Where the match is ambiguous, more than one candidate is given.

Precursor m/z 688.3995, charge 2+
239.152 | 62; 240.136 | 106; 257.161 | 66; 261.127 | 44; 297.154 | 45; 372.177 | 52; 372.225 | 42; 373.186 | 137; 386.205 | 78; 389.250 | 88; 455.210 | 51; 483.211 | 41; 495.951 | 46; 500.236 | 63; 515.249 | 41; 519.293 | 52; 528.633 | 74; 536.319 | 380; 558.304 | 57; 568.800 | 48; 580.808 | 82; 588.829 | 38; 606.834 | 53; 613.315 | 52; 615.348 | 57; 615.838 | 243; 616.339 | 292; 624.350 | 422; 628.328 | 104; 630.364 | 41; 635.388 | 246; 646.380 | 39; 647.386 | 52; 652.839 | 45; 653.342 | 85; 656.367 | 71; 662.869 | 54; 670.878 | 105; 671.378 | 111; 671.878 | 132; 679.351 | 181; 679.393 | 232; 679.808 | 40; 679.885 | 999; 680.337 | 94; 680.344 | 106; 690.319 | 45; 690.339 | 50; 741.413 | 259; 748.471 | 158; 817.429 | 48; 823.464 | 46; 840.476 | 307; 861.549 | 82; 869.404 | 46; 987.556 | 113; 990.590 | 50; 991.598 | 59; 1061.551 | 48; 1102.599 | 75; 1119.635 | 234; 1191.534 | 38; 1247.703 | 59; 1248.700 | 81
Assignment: KQEELLVFNKK
Confidence: 0.99
Error: -1.9 ppm | Intensity explained: 71% | Bond coverage: 9 of 10 | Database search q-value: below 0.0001 | Neutral mass: 1374.784 Da | Order not shown by the fragments: N9-K10
Peaks accounted for:
mz,ion
679.89,precursor-NH3^2
624.35,y10^2
536.32,y4
840.48,b7
616.34,y10-NH3^2 isotope
741.41,b6
635.39,y5
615.84,y10-NH3^2
1119.64,y9
679.39,precursor-H2O^2
748.47,y6
987.56,b8
240.14,b2-NH3
628.33,b5
389.25,y3
861.55,y7
1248.70,y10 isotope
386.21,b3
1102.60,y9-NH3
257.16,b2
500.24,QEEL internal
239.15,b2-H2O
991.60,y8 isotope
1247.70,y10
615.35,b10^2
606.83,b10-NH3^2
372.18,EEL internal
519.29,y4-NH3
990.59,y8
823.46,b7-NH3
372.23,y3-NH3
515.25,b4

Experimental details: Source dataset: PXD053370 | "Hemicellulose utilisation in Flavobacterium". The sample comes from Flavobacterium sp. F52. Experimental condition: material: whole cells; medium: minimal A medium with glucose. The peptides result from digestion with trypsin. The peptides were measured on Orbitrap Fusion.